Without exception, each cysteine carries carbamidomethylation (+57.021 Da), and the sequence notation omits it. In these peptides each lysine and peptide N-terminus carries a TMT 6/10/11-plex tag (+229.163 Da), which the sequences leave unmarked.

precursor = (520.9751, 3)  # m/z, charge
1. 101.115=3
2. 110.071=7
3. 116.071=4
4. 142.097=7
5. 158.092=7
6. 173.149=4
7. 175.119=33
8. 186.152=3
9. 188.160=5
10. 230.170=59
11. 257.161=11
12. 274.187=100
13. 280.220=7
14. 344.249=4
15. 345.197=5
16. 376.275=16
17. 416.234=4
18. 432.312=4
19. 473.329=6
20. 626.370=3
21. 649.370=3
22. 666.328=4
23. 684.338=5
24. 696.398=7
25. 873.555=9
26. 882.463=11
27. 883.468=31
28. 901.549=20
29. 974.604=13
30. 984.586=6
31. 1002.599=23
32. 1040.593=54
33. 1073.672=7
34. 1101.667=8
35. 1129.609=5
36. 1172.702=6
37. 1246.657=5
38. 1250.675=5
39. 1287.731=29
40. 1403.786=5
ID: KQGETVADVR (0.99)
Elemental formula: C61[13C]8H119N17[15N]2O21
Calculated mass: 1559.9037 Da
Explained intensity: 61%
Bond coverage: 6 of 9
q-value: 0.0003
Taxon: Homo sapiens
Measured neutral mass: 1559.903 Da
Order not fixed by the main ion series: K1-E4
Peak annotations: 158.092 y1-NH3; 175.119 y1; 230.170 intact tag; 257.161 y2-NH3; 274.187 y2; 873.555 a4; 901.549 b4; 974.604 a5; 984.586 b5-H2O; 1002.599 b5; 1073.672 a6; 1101.667 b6; 1172.702 b7; 1287.731 b8

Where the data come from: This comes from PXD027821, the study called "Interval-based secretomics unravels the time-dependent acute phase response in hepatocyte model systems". Organism of origin: Homo sapiens. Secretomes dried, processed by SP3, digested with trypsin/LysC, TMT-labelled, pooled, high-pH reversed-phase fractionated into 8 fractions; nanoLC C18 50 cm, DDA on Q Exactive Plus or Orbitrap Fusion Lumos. Experimental condition: material: secretome (cell culture supernatant). Digestion was done with trypsin.